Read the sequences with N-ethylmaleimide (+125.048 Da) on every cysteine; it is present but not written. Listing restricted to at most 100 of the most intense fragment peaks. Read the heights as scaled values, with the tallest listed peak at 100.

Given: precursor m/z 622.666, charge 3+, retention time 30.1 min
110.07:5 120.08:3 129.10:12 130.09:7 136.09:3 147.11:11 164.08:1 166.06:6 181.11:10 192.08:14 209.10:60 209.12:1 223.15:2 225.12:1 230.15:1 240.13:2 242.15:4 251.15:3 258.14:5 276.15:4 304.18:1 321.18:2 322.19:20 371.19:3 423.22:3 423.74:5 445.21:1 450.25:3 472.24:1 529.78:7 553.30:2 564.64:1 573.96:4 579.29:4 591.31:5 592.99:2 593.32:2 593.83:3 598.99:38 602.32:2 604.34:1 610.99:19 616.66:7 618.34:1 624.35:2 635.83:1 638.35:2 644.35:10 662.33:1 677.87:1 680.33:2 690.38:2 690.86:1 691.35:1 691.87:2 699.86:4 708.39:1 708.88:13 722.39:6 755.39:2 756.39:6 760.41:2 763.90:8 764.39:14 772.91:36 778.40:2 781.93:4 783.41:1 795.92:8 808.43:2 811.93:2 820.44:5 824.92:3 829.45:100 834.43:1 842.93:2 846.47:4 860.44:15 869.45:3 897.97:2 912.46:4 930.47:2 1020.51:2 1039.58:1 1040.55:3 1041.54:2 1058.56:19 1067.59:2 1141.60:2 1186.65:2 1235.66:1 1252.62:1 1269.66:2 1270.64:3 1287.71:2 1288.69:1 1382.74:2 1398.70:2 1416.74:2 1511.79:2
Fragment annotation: immonium H 110.07, immonium F 120.08, y1-H2O 129.10, y1-NH3 130.09, y1 147.11, a2 181.11, b2 209.10, int. HL-CO 223.15, int. TK 230.15, int. LQ 242.15, int. HL 251.15, y2-H2O 258.14, y2 276.15, b3-H2O 304.18, b3 322.19, int. LQE 371.19, y3 423.22, y7 2+ 423.74, int. PAFE 445.21, b4 450.25, int. LQET 472.24, y9 2+ 529.78, y14 3+ 553.30, b5 579.29, y5 591.31, y10 2+ 593.83, y15 3+ 598.99, prec-H2O 3+ 616.66, b11 2+ 638.35, y11 2+ 644.35, b6-H2O 662.33, b6 680.33, y6 690.38, y12 2+ 708.88, b13 2+ 722.39, y13-H2O 2+ 763.90, y13-NH3 2+ 764.39, y13 2+ 772.91, b14 2+ 795.92, b7 808.43, y14-H2O 2+ 820.44, y14 2+ 829.45, b15 2+ 860.44, y15 2+ 897.97, b9 1020.51, y9-H2O 1040.55, y9-NH3 1041.54, y9 1058.56, y10 1186.65, y11 1287.71, y12 1416.74
Sequence: AHLQETKPDRVPAFEK - 0.99
Modifications: none
Monoisotopic mass: 1864.9795 Da
Intensity explained: 79%
Backbone bonds with an ion: 13 of 15

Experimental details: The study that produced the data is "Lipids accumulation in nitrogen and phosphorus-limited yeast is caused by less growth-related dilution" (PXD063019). The study's record names Yarrowia lipolytica and Rhodotorula toruloides. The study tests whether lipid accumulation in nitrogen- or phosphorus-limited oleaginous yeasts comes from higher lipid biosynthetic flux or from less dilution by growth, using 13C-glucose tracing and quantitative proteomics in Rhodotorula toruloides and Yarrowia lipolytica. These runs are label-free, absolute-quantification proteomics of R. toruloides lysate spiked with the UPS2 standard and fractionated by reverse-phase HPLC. The peptides result from digestion with trypsin. The data were collected using HCD fragmentation.